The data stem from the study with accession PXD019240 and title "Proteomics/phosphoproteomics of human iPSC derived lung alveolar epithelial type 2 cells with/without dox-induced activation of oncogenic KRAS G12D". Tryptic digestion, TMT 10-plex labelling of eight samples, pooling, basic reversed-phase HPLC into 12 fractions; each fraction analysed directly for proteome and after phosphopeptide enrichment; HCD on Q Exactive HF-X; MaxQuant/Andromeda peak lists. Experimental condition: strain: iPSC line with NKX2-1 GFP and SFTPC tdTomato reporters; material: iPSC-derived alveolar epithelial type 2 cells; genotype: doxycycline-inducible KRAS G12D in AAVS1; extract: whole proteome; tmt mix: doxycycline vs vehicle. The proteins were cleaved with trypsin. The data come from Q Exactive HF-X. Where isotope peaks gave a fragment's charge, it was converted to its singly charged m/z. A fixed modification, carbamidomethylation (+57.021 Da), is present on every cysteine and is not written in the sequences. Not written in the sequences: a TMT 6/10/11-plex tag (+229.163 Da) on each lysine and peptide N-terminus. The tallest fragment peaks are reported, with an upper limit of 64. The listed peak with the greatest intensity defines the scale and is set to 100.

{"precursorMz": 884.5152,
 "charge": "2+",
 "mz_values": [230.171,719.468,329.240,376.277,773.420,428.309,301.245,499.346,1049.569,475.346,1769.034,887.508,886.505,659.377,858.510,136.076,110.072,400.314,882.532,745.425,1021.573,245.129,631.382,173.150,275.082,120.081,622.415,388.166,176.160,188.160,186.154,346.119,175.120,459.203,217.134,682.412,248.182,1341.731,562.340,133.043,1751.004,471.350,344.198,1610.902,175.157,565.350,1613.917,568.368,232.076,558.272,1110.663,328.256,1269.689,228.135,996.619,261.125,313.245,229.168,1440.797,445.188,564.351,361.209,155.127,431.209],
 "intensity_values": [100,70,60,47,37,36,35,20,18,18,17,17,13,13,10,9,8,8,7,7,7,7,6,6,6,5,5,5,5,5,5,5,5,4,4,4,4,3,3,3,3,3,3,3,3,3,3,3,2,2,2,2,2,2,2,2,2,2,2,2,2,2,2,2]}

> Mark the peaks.
- y1, 376.277
- y2, 475.346
- y3, 622.415
- y4, 719.468
- y5, 882.532
- y8, 1269.689
- b1, 329.240
- b2, 428.309
- b3, 499.346
- b4, 659.377
- b5, 773.420
- b6, 886.505
- b7, 1049.569
- a1, 301.245
- a2, 400.314
- a3, 471.350
- a4, 631.382
- a5, 745.425
- a6, 858.510
- a7, 1021.573
- PF-CO internal, 217.134
- NL internal, 228.135
- AC internal, 232.076
- PF internal, 245.129
- YP internal, 261.125
- CN internal, 275.082
- PFV internal, 344.198
- ACN internal, 346.119
- CNL internal, 388.166
- VACN internal, 445.188
- ACNL internal, 459.203
- F immonium, 120.081
- C(cam) immonium, 133.043
- Y immonium, 136.076
- intact tag, 230.171

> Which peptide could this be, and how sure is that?
VVACNLYPFVK
Confidence in the match: 0.99